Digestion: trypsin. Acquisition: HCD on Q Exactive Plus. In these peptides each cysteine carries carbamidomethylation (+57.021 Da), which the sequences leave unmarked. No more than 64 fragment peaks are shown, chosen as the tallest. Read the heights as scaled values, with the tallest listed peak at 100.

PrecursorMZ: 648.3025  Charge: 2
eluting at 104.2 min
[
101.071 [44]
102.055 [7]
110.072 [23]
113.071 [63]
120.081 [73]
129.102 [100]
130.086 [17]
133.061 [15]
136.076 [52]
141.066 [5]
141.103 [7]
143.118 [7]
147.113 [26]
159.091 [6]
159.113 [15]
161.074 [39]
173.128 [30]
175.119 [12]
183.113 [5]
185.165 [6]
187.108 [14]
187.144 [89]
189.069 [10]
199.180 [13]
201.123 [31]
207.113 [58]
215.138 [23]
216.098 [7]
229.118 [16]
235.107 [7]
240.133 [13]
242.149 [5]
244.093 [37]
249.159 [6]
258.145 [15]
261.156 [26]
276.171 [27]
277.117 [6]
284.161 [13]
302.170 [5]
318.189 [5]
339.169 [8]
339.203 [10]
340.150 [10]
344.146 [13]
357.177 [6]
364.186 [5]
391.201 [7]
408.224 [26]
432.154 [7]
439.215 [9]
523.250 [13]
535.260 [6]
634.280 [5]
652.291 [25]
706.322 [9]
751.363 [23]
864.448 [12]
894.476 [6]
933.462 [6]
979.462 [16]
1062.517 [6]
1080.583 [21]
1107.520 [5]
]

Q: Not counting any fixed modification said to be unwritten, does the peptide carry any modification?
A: No, none to report.

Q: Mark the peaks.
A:
y1+ +N: 133.061
y2+ +K: 261.156
y3+ +F: 408.224
y4+ +D: 523.250
y5+ +E: 652.291
y6+ +V: 751.363
y7+ +L: 864.448
b2+ +GM: 189.069
b4+ +QD: 432.154
y3-NH3+: 391.201
y5-H2O+: 634.280
a2+: 161.074
int. VED: 344.146
int. QDL: 357.177
immonium Q: 101.071
immonium E: 102.055
immonium F: 120.081

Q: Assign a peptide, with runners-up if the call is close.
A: GMQDLVEDFKN 0.99

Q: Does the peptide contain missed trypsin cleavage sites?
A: Yes: after K10 (1 in all).

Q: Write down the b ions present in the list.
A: b2 and b4.

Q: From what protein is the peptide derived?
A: Keratin, type II cytoskeletal 6A (KRT6A, P02538), residues 241 to 251.